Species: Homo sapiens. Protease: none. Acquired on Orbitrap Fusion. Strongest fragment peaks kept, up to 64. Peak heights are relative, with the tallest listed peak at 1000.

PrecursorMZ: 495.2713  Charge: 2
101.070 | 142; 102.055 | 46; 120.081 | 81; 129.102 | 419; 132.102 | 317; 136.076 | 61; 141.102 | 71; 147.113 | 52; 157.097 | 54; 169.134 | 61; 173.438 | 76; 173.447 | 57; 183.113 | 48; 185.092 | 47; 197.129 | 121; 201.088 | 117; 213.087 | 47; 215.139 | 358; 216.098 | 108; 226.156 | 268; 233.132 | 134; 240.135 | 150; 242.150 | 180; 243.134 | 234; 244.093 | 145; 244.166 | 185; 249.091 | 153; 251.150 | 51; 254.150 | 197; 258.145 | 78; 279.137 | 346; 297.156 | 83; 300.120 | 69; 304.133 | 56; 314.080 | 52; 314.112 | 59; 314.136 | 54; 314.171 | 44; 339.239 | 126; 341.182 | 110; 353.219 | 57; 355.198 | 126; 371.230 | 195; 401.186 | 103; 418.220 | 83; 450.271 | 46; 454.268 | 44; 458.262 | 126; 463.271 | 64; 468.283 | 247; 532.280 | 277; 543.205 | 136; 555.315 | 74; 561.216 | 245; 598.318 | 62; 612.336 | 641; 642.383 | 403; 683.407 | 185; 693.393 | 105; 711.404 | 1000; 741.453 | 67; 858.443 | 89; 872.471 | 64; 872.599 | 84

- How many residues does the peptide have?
  9 residues.

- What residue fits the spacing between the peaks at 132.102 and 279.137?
  Gap: 147.035 | Match: methionine (M) with oxidation | Residue mass: 147.035

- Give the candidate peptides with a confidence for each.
    KEISPGVM(+15.99)I 0.99

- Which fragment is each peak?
  y1 (132.102); y2 (279.137); y5 (532.280); b2 (258.145); b3 (371.230); b4 (458.262); b5 (555.315); b6 (612.336); b7 (711.404); b8 (858.443); y2-CH4SO (215.139); y5-CH4SO (468.283); b2-H2O (240.135); b3-H2O (353.219); b7-H2O (693.393); a7 (683.407); precursor-CH4SO^2 (463.271); internal PGV (254.150); internal GVM(+15.99) (304.133); internal SPGV (341.182); internal ISPG (355.198); internal PGVM(+15.99) (401.186); Imm-E (102.055)

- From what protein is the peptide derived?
  Chromodomain-helicase-DNA-binding protein 9 (CHD9, Q3L8U1), residues 703 to 711.

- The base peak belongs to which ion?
  The signal at m/z 711.404 is annotated b7: the first 7 residues (KEISPGV), charge 1+.

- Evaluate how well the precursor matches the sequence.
  By calculation the m/z is 495.2704, which means an error of +1.7 ppm.

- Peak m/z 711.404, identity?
  mz=711.404; ion=b7; description=the first 7 residues (KEISPGV), charge 1+